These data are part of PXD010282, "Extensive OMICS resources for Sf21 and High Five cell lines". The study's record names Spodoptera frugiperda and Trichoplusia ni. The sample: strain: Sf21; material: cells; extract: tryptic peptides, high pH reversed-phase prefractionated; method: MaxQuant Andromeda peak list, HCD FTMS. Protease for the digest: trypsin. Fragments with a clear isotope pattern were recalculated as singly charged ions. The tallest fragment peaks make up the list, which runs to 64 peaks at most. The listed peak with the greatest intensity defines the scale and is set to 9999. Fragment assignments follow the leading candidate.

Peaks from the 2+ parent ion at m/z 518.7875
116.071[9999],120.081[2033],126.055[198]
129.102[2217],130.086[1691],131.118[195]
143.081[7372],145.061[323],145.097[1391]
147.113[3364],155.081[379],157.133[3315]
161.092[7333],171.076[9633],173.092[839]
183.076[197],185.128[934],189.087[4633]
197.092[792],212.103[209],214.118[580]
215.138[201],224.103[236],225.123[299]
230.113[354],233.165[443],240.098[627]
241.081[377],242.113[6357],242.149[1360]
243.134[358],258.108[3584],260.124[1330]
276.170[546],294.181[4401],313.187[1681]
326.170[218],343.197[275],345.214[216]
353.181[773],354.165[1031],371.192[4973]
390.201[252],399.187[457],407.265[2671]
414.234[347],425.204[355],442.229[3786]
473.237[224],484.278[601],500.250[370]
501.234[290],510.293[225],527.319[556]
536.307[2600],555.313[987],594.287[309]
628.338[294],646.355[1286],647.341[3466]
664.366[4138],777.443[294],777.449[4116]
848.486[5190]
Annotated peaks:
- 120.081: Imm-F
- 129.102: y1-18
- 130.086: y1-17
- 145.097: int. TA-28
- 147.113: y1
- 155.081: int. TA-18
- 157.133: int. AI-28
- 161.092: a2
- 171.076: b2-18
- 173.092: int. TA
- 185.128: int. AI
- 189.087: b2
- 215.138: int. EL-28
- 225.123: int. EL-18
- 230.113: int. QE-28
- 240.098: int. QE-18
- 242.113: b3-18
- 242.149: int. IQ
- 243.134: int. EL
- 258.108: int. QE
- 260.124: b3
- 276.170: y2-18
- 294.181: y2
- 313.187: int. AIQ
- 353.181: int. IQE-18
- 371.192: int. IQE
- 390.201: int. ELF
- 407.265: y3
- 414.234: int. TAIQ
- 442.229: int. AIQE
- 484.278: int. IQEL
- 536.307: y4
- 646.355: y5-18
- 647.341: y5-17
- 664.366: y5
- 777.449: y6
- 848.486: y7
Top candidate: STAIQELFK
How sure: 0.60
Not ruled out: STAIQEIFK (prob. 0.40)